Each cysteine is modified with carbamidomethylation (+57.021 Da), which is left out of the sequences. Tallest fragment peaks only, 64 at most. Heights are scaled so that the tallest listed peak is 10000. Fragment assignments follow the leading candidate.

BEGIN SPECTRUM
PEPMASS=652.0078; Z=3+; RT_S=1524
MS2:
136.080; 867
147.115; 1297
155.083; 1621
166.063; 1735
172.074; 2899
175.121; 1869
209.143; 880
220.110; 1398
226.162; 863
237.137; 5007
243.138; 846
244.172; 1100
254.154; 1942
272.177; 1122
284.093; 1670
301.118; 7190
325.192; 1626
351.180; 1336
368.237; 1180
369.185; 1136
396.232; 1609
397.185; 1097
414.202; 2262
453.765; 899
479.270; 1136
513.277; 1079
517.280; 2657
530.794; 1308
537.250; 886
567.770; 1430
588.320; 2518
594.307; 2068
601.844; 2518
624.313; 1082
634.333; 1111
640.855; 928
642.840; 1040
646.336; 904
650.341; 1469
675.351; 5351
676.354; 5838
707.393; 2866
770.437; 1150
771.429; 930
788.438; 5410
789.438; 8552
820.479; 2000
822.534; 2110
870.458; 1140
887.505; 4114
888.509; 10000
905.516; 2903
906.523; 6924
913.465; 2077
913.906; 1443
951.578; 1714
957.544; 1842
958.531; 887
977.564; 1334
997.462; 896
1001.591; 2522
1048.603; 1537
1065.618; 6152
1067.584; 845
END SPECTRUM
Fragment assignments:
175.12 → y1+
594.31 → y5+
707.39 → y6+
820.48 → y7+
957.54 → y8+
479.27 → y8++
640.86 → y11++
913.47 → y16++
997.46 → b9+
567.77 → b10++
624.31 → b11++
397.19 → b7-H2O++
646.34 → prec-NH3+++
Hits:
* KSDVEDHSVHLLFSANR (prob. 90%)
Mods: none | Monoisotopic mass: 1952.9704 Da | Mass error: +15.9 ppm | Matched intensity: 14% | Order not shown by the fragments: S2-D6, H7-V9, F13-N16

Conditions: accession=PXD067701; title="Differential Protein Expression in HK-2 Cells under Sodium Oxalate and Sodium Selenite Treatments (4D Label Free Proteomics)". The sample was prepared from Homo sapiens. Sample details: strain: HK-2; material: cells; treatment: sodium oxalate. Peptides were produced with trypsin as the protease. Fragment spectra were generated by HCD and measured on Q Exactive.